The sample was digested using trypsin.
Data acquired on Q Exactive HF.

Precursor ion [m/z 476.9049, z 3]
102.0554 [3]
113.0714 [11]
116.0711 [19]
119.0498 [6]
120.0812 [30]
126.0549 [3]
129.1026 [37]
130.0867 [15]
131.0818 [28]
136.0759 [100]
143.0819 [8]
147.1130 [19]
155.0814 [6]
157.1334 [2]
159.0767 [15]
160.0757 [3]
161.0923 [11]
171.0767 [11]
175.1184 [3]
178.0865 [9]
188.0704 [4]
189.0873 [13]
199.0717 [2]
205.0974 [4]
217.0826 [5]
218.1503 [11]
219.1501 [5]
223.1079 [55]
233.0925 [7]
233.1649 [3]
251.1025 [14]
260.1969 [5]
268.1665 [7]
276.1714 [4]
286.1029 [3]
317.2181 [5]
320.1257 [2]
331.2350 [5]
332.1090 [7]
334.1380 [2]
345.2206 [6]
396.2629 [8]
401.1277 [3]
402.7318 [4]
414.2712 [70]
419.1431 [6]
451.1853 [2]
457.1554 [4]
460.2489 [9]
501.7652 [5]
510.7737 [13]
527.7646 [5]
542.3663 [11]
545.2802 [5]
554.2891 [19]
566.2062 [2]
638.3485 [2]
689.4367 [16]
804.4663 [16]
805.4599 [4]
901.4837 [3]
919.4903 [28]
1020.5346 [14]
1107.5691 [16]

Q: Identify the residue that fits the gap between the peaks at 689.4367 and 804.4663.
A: Between the peaks lies a gap of 115.0296, matching aspartate (D), for which the residue mass is 115.0269.

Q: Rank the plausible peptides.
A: ASYSTN(deam)DFKPGLK, probability 99%

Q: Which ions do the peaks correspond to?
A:
120.0812	immonium F
129.1026	y1-H2O
130.0867	y1-NH3
131.0818	a2
136.0759	immonium Y
147.1130	y1
155.0814	internal PG
159.0767	b2
161.0923	internal ST-CO
171.0767	internal ST-H2O
189.0873	internal ST
199.0717	internal TN(deam)-H2O
217.0826	internal TN(deam)
223.1079	internal SY-CO
233.0925	internal SY-H2O
251.1025	internal SY
260.1969	y2
268.1665	internal PGL
276.1714	internal FK
317.2181	y3
332.1090	internal TN(deam)D
345.2206	y6²⁺
396.2629	y4-H2O
402.7318	y7²⁺
414.2712	y4
419.1431	internal STN(deam)D
460.2489	y8²⁺
501.7652	y9-H2O²⁺
510.7737	y9²⁺
542.3663	y5
545.2802	y10-H2O²⁺
554.2891	y10²⁺
689.4367	y6
804.4663	y7
901.4837	y8-H2O
919.4903	y8
1020.5346	y9
1107.5691	y10

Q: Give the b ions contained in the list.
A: b2.